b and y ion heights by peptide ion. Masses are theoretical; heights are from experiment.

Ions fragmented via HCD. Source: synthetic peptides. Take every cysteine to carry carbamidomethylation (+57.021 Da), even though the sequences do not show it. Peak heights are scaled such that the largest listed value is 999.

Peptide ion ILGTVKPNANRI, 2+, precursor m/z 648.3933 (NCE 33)
1182.695 = 40 "y11"; 1069.611 = 440 "y10"; 1012.590 = 40 "y9"; 911.542 = 200 "y8"; 812.474 = 360 "y7"
684.379 = 999 "y6"; 591.851 = 330 "y11^2"; 587.326 = 20 "y5"; 582.846 = 60 "b11^2"; 535.309 = 270 "y10^2"
506.799 = 30 "y9^2"; 484.313 = 20 "b5"; 406.741 = 110 "y7^2"; 402.246 = 20 "y3"; 385.245 = 70 "b4"
342.693 = 20 "y6^2"; 288.203 = 10 "y2"; 284.197 = 60 "b3"; 227.175 = 120 "b2"

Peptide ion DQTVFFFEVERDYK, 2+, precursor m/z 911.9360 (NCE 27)
1676.759 = 90 "b13"; 1579.779 = 150 "y12"; 1513.696 = 430 "b12"; 1478.731 = 190 "y11"; 1398.669 = 60 "b11"
1379.663 = 999 "y10"; 1232.595 = 629 "y9"; 1113.525 = 20 "b9"; 1085.526 = 509 "y8"; 1014.457 = 30 "b8"
938.458 = 300 "y7"; 885.414 = 40 "b7"; 854.422 = 350 "y13^2"; 809.415 = 220 "y6"; 790.393 = 340 "y12^2"
757.352 = 20 "b12^2"; 739.869 = 170 "y11^2"; 738.346 = 70 "b6"; 710.347 = 150 "y5"; 690.335 = 200 "y10^2"
616.801 = 30 "y9^2"; 591.277 = 130 "b5"; 581.304 = 160 "y4"; 444.209 = 200 "b4"; 425.203 = 60 "y3"
345.140 = 470 "b3"; 310.176 = 659 "y2"; 244.093 = 480 "b2"; 147.113 = 150 "y1"

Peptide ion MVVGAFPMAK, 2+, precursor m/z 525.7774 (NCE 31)
919.507 = 100 "y9"; 820.439 = 999 "y8"; 721.370 = 689 "y7"; 664.349 = 100 "y6"; 593.312 = 140 "y5"
446.243 = 609 "y4"; 410.723 = 50 "y8^2"; 349.190 = 20 "y3"; 330.185 = 60 "b3"; 231.116 = 729 "b2"
218.150 = 50 "y2"; 147.113 = 30 "y1"

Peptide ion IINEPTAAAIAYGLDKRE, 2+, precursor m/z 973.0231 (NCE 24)
1513.790 = 70 "b15"; 1475.785 = 669 "y14"; 1378.733 = 60 "y13"; 1277.685 = 80 "y12"; 1228.657 = 40 "b12"
1206.648 = 200 "y11"; 1135.611 = 260 "y10"; 1065.594 = 130 "b11"; 1064.573 = 220 "y9"; 994.557 = 130 "b10"
951.489 = 470 "y8"; 916.481 = 160 "y17^2"; 899.497 = 100 "b17^2"; 881.473 = 190 "b9"; 880.452 = 210 "y7"
859.939 = 999 "y16^2"; 810.436 = 130 "b8"; 802.918 = 210 "y15^2"; 739.398 = 120 "b7"; 738.396 = 979 "y14^2"
717.389 = 220 "y6"; 668.361 = 40 "b6"; 660.367 = 30 "y5"; 547.283 = 70 "y4"; 470.261 = 440 "b4"
432.257 = 480 "y3"; 341.218 = 290 "b3"; 304.162 = 80 "y2"; 227.175 = 160 "b2"

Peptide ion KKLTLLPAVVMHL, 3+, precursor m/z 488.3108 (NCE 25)
865.587 = 20 "b8"; 766.428 = 340 "y7"; 697.497 = 340 "b6"; 669.375 = 80 "y6"; 598.338 = 100 "y5"
584.413 = 120 "b5"; 499.270 = 70 "y4"; 482.831 = 40 "b9^2"; 471.329 = 20 "b4"; 440.260 = 30 "y8^2"
433.297 = 60 "b8^2"; 400.201 = 40 "y3"; 397.779 = 60 "b7^2"; 383.718 = 999 "y7^2"; 370.281 = 10 "b3"
349.252 = 210 "b6^2"; 292.710 = 20 "b5^2"; 269.161 = 40 "y2"

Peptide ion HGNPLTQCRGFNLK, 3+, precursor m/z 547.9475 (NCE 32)
1123.568 = 190 "y9"; 1022.520 = 120 "y8"; 894.461 = 60 "y7"; 752.888 = 649 "y13^2"; 748.374 = 210 "b7"
724.377 = 270 "y12^2"; 691.823 = 999 "b12^2"; 667.356 = 739 "y11^2"; 634.801 = 160 "b11^2"; 562.287 = 50 "y9^2"
519.267 = 120 "b5"; 406.183 = 180 "b4"; 374.240 = 40 "y3"; 309.131 = 490 "b3"; 260.197 = 240 "y2"
195.088 = 589 "b2"; 147.113 = 480 "y1"

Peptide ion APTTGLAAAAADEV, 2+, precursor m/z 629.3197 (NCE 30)
1140.553 = 100 "b13"; 1011.511 = 471 "b12"; 896.484 = 171 "b11"; 825.446 = 728 "b10"; 754.409 = 999 "b9"
683.372 = 699 "b8"; 612.335 = 528 "b7"; 541.298 = 357 "b6"; 433.193 = 71 "y4"; 428.214 = 57 "b5"
371.193 = 114 "b4"; 362.156 = 171 "y3"; 247.129 = 185 "y2"; 169.097 = 57 "b2"; 118.086 = 357 "y1"

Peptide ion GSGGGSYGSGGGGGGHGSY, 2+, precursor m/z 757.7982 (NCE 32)
1370.536 = 30 "y17"; 1313.514 = 30 "y16"; 1256.493 = 80 "y15"; 1199.471 = 150 "y14"; 1189.462 = 20 "b16"
1112.439 = 360 "y13"; 949.376 = 999 "y12"; 892.354 = 400 "y11"; 805.322 = 549 "y10"; 748.301 = 240 "y9"
729.287 = 20 "y18^2"; 710.274 = 20 "b9"; 691.279 = 210 "y8"; 685.771 = 40 "y17^2"; 667.261 = 10 "b18^2"
657.261 = 30 "y16^2"; 634.258 = 170 "y7"; 628.750 = 20 "y15^2"; 623.745 = 10 "b17^2"; 623.242 = 30 "b8"
600.239 = 30 "y14^2"; 595.234 = 40 "b16^2"; 577.237 = 170 "y6"; 566.221 = 80 "b7"; 556.723 = 80 "y13^2"
520.215 = 260 "y5"; 475.192 = 30 "y12^2"; 463.194 = 350 "y4"; 446.681 = 20 "y11^2"; 403.157 = 150 "b6"
326.135 = 30 "y3"; 316.125 = 160 "b5"; 269.113 = 40 "y2"; 259.104 = 340 "b4"; 202.082 = 130 "b3"
182.081 = 100 "y1"; 145.061 = 160 "b2"

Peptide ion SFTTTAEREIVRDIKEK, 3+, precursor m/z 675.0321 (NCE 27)
938.992 = 599 "b16^2"; 894.994 = 999 "y15^2"; 874.471 = 400 "b15^2"; 844.471 = 400 "y14^2"; 753.881 = 400 "b13^2"
235.108 = 200 "b2"; 147.113 = 400 "y1"

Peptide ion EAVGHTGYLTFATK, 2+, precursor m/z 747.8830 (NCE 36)
1365.716 = 10 "y13"; 1348.653 = 10 "b13"; 1294.679 = 20 "y12"; 1247.605 = 50 "b12"; 1195.611 = 160 "y11"
1176.568 = 70 "b11"; 1138.589 = 80 "y10"; 1029.500 = 190 "b10"; 1001.530 = 519 "y9"; 928.452 = 200 "b9"
900.483 = 460 "y8"; 843.461 = 70 "y7"; 815.368 = 270 "b8"; 680.398 = 140 "y6"; 652.305 = 100 "b7"
647.843 = 50 "y12^2"; 624.306 = 20 "b12^2"; 598.309 = 80 "y11^2"; 595.283 = 200 "b6"; 569.798 = 120 "y10^2"
567.314 = 410 "y5"; 515.254 = 40 "b10^2"; 494.236 = 330 "b5"; 466.266 = 519 "y4"; 464.730 = 10 "b9^2"
357.177 = 30 "b4"; 319.198 = 539 "y3"; 300.155 = 50 "b3"; 248.160 = 999 "y2"; 201.087 = 729 "b2"
147.113 = 669 "y1"

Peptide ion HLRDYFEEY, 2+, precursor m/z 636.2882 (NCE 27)
1134.510 = 100 "y8"; 1090.495 = 200 "b8"; 1021.426 = 100 "y7"; 961.453 = 390 "b7"; 832.410 = 200 "b6"
685.342 = 100 "b5"; 545.751 = 999 "b8^2"; 522.278 = 100 "b4"; 481.230 = 759 "b7^2"; 440.166 = 20 "y3"
416.709 = 220 "b6^2"; 407.251 = 30 "b3"; 343.174 = 60 "b5^2"; 311.124 = 40 "y2"; 261.643 = 30 "b4^2"
251.150 = 90 "b2"; 182.081 = 310 "y1"

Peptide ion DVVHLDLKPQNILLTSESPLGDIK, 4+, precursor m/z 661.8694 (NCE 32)
1372.758 = 20 "b12"; 1159.620 = 30 "y11"; 1145.631 = 30 "b10"; 1046.536 = 130 "y10"; 1002.044 = 10 "b18^2"
958.528 = 20 "b17^2"; 945.489 = 230 "y9"; 920.520 = 90 "b8"; 894.007 = 30 "b16^2"; 858.457 = 200 "y8"
850.491 = 80 "b15^2"; 799.967 = 230 "b14^2"; 792.425 = 260 "b7"; 743.425 = 619 "b13^2"; 729.414 = 839 "y7"
686.883 = 490 "b12^2"; 679.341 = 220 "b6"; 642.382 = 999 "y6"; 630.341 = 240 "b11^2"; 618.351 = 20 "y17^3"
573.319 = 20 "b10^2"; 567.330 = 60 "b15^3"; 564.314 = 180 "b5"; 545.329 = 190 "y5"; 523.772 = 20 "y10^2"
495.952 = 10 "b13^3"; 473.248 = 10 "y9^2"; 458.258 = 10 "b12^3"; 451.230 = 200 "b4"; 432.245 = 260 "y4"
420.563 = 10 "b11^3"; 375.224 = 40 "y3"; 365.211 = 110 "y7^2"; 321.695 = 370 "y6^2"; 314.171 = 30 "b3"
260.197 = 460 "y2"; 226.119 = 80 "b4^2"; 215.103 = 110 "b2"; 147.113 = 120 "y1"